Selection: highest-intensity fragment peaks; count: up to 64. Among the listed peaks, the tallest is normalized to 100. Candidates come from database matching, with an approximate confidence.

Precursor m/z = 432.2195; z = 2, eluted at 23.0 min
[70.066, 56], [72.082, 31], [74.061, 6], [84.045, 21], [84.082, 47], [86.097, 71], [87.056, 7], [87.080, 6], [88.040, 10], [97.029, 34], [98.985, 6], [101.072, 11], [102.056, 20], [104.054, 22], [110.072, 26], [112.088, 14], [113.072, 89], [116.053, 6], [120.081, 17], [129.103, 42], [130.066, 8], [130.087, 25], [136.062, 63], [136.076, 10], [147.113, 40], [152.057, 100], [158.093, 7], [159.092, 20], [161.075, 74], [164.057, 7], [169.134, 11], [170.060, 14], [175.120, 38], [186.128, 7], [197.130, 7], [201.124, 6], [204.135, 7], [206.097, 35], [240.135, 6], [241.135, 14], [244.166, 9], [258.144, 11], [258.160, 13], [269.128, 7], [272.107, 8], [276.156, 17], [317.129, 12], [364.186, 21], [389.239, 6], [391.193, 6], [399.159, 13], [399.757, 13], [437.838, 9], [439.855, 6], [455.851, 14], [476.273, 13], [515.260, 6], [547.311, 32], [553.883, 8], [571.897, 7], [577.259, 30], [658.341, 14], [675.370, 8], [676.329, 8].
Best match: (cam)-MQASIEK (confidence 85%)
Elemental formula: C35H62N10O13S
Matched intensity: 36%
Bond coverage: 6 of 6
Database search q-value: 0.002
Protein: Nucleophosmin (NPM1, P06748)
Protein positions: 251-257
Order taken from the database: none
Assigned peaks:
E-H2O immonium	84.045
K-NH3 immonium	84.082
L/I immonium	86.097
Q immonium	101.072
E immonium	102.056
M immonium	104.054
y1-H2O	129.103
y1-NH3	130.087
y1	147.113
a1	161.075
y2-H2O	258.144
y2	276.156
b2	317.129
y3	389.239
y4	476.273
y5	547.311
y6-NH3	658.341
y6	675.370

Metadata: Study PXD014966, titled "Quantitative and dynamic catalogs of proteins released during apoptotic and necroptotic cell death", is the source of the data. The sample is from Homo sapiens. The study maps proteins released by human myeloid cells undergoing TNF-induced apoptosis or necroptosis using label-free proteomics in time-course experiments. These runs are total proteomes of cells treated with vehicle, a caspase inhibitor, or TNF plus a SMAC mimetic for 1 to 7 hours. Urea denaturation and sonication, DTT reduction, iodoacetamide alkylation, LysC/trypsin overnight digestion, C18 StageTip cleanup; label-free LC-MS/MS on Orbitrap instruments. The sample: time: 7 h; method: label-free. The digestion used trypsin. Frag. method: HCD.